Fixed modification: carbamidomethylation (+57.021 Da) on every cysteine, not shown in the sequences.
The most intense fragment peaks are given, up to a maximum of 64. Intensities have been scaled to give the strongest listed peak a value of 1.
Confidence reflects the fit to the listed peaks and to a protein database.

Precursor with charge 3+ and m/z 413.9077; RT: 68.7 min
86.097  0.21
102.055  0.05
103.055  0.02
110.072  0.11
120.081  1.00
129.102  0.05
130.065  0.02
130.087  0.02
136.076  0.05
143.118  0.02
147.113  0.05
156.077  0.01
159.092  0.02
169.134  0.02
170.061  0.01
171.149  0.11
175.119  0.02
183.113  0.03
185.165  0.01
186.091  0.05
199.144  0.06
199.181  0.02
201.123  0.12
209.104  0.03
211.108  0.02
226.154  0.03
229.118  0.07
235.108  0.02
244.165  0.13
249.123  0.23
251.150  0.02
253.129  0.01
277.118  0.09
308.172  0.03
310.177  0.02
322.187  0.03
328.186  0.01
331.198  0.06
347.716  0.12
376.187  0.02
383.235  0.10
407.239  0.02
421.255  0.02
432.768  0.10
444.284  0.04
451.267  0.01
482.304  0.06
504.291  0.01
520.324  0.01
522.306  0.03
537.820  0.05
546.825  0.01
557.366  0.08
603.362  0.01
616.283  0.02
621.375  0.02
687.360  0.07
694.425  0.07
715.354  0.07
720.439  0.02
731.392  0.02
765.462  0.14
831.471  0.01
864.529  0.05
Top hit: FEVVAHLLSPK (confidence 0.99)
PTMs: none
Calculated monoisotopic mass: 1238.7023 Da
Error: -0.8 ppm
Matched intensity: 85%
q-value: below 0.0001
Source protein: NADH-quinone oxidoreductase subunit C (nuoC, A0A3G8M2V6)
Protein positions: 72-82
Order not fixed by the main ion series: none
Fragment ions: 120.081 = immonium F; 249.123 = a2; 86.097 = immonium L/I; 765.462 = y7; 244.165 = y2; 201.123 = internal LS; 347.716 = y6(2+); 171.149 = internal VV-CO; 110.072 = immonium H; 432.768 = y8(2+); 383.235 = y7(2+); 277.118 = b2; 557.366 = y5; 694.425 = y6; 229.118 = internal EV; 331.198 = y3; 482.304 = y9(2+); 199.144 = internal VV; 129.102 = y1-H2O; 864.529 = y8; 147.113 = y1; 537.820 = y10-H2O(2+); 102.055 = immonium E; 444.284 = y4; 209.104 = internal AH; 322.187 = internal AHL; 183.113 = internal LS-H2O; 226.154 = y2-H2O; 308.172 = internal VAH; 130.087 = y1-NH3; 211.108 = internal EV-H2O; 407.239 = internal VVAH; 251.150 = internal HL; 421.255 = internal VAHL; 310.177 = internal EVV-H2O; 376.187 = b3; 546.825 = y10(2+); 451.267 = internal HLLS; 328.186 = internal EVV

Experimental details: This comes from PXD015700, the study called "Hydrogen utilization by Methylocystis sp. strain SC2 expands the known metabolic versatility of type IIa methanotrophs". The sample comes from Methylocystis hydrogenophila. Conditions of this sample: strain: SC2; material: cells. Digestion was done with trypsin. Mass spectrometer used: Q Exactive.